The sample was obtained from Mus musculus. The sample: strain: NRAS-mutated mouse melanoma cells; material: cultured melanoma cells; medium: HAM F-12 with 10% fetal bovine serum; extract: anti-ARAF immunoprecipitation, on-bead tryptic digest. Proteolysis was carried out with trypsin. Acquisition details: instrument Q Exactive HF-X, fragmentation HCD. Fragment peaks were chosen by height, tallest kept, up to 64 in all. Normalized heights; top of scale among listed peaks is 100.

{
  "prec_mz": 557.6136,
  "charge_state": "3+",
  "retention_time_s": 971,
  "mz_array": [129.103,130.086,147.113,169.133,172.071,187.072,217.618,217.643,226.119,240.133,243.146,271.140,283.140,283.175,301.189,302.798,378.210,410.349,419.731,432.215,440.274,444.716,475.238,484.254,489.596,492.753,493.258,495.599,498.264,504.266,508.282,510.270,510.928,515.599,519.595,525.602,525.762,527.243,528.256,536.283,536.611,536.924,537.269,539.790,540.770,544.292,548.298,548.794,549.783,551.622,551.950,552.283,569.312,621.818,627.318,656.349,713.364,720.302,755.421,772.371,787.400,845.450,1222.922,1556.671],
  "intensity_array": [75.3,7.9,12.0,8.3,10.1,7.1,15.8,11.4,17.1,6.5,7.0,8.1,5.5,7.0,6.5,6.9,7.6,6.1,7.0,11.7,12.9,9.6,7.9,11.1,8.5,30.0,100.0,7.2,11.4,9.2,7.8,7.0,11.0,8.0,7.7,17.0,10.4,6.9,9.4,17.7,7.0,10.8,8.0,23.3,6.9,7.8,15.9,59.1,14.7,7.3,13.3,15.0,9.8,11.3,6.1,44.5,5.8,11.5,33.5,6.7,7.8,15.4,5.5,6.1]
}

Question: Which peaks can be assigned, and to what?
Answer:
147.11  y1
440.27  y3
569.31  y4
656.35  y5
755.42  y6
378.21  y6++
621.82  y11++
187.07  b2
720.30  b7
129.10  y1-H2O
130.09  y1-NH3
552.28  y4-NH3
536.28  parent-CH4SO+++

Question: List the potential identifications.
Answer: {"ADNKGM[Oxidation]SPVVSEHRK": "98%"}

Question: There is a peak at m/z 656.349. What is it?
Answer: m/z 656.349 is identified as y5, representing the last 5 residues (SEHRK), charge 1+.

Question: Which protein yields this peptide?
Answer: Ataxin-2 (Atxn2, O70305), residues 747 to 761.